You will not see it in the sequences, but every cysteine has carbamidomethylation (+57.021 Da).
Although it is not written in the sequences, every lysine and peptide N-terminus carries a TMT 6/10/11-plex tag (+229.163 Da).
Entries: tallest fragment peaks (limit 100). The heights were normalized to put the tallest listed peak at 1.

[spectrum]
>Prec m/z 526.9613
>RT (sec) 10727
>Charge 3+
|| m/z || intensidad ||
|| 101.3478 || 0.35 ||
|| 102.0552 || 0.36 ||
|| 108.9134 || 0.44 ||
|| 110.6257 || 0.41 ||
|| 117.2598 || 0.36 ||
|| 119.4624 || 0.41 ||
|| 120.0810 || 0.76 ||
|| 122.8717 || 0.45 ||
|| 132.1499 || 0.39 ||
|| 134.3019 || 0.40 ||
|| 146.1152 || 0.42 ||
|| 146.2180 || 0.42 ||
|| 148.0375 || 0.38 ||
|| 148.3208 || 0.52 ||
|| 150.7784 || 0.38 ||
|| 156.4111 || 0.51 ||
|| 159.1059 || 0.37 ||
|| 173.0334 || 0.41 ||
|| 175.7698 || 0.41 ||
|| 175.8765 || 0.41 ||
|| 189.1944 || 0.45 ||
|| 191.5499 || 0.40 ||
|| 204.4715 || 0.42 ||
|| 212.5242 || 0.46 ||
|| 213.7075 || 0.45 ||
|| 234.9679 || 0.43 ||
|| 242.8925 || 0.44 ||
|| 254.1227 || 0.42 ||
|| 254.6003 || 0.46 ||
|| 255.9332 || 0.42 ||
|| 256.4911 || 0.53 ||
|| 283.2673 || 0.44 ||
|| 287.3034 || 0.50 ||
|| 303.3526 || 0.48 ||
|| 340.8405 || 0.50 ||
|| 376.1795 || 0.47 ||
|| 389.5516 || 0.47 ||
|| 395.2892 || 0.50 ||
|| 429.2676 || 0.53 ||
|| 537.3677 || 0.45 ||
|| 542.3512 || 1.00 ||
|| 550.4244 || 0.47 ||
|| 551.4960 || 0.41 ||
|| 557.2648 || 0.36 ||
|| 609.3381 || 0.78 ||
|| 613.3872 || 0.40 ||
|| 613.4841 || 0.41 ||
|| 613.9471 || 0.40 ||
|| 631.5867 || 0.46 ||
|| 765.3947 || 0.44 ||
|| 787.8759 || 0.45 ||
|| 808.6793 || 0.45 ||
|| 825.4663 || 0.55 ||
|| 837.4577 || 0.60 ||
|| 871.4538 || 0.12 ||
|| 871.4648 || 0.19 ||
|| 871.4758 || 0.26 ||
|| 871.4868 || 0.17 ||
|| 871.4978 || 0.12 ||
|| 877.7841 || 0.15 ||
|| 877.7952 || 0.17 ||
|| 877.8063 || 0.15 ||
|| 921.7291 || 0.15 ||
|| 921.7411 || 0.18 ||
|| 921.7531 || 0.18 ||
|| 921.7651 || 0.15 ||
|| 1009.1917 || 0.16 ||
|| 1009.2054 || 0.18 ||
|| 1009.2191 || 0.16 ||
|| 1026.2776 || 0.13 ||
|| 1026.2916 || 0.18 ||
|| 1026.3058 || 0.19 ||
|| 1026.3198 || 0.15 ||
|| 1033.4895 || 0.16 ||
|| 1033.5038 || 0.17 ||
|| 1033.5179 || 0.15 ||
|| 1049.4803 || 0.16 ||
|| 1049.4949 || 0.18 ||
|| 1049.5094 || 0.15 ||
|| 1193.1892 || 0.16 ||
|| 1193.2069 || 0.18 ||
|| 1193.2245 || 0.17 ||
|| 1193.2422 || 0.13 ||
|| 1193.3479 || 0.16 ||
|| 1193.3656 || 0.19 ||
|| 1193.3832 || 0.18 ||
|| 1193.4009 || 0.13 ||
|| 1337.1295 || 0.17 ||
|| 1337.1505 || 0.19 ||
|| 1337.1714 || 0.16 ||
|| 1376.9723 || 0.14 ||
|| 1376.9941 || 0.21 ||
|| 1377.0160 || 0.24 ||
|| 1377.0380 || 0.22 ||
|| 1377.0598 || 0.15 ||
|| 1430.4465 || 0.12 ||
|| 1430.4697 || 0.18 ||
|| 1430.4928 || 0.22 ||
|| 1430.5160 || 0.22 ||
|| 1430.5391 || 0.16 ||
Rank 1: AGAIAEEVFSSIR
Probability: 90%
Molecular formula: C67[13C]4H116N17[15N]O22
Precursor error: +0.3 ppm
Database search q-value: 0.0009
Neutral mass: 1577.862 Da
Order taken from the database: A1-A3, F9-R13
Peaks accounted for: 102.0552 -> imm. E, 120.0810 -> imm. F, 429.2676 -> b3, 542.3512 -> b4, 609.3381 -> y5, 613.3872 -> b5, 837.4577 -> y7, 871.4758 -> b7

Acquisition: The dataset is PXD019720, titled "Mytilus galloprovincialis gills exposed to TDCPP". Sample source (organism): Mytilus galloprovincialis. Sample conditions: run type: fraction series; material: gills; mixed conditions: control, solvent control (acetone) and TDCPP 10 µg/L at 7 and 28 days; extract: high pH reversed-phase peptide fraction; fraction: fraction 5. The digestion used trypsin. The mass spectrometer used for acquisition was LTQ Orbitrap Elite.